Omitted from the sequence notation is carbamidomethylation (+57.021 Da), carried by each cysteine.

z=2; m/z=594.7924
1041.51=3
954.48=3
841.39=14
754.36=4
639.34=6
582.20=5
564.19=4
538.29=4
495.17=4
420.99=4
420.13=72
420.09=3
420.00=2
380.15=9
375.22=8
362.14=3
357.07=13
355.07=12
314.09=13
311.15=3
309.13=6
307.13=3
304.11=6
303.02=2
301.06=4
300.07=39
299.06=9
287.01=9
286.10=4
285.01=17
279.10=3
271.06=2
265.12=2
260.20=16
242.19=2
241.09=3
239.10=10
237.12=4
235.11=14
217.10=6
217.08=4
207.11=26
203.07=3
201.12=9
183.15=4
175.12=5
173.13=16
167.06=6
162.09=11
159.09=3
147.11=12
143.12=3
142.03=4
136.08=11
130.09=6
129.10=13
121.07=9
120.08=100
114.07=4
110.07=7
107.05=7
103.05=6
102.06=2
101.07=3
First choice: FSISDTYDLK
Reliability: secure, 99%
Other contenders: none close
PTMs: none | Formula: C54H81N11O19 | Mass error: -0.6 ppm | Cleavages seen: 9 of 9 | Protein match: Corticosteroid-binding globulin (Serpina6, P31211) | Residues: 296-305 | Species: Rattus norvegicus | Order not shown by the fragments: none
Labelled peaks: 120.08 = imm. F | 129.10 = y1-H2O | 130.09 = y1-NH3 | 136.08 = imm. Y | 147.11 = y1 | 207.11 = a2 | 217.10 = b2-H2O | 235.11 = b2 | 242.19 = y2-H2O | 260.20 = y2 | 286.10 = int(SDT-H2O) | 304.11 = int(SDT) | 362.14 = int(DTY-H2O) | 375.22 = y3 | 380.15 = int(DTY) | 495.17 = int(DTYD) | 538.29 = y4 | 639.34 = y5 | 754.36 = y6 | 841.39 = y7 | 954.48 = y8 | 1041.51 = y9

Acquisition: Taxonomy: Rattus norvegicus. Sample details: method: nanoLC-MS/MS, data-dependent acquisition, label-free. Peptides were produced with trypsin as the protease.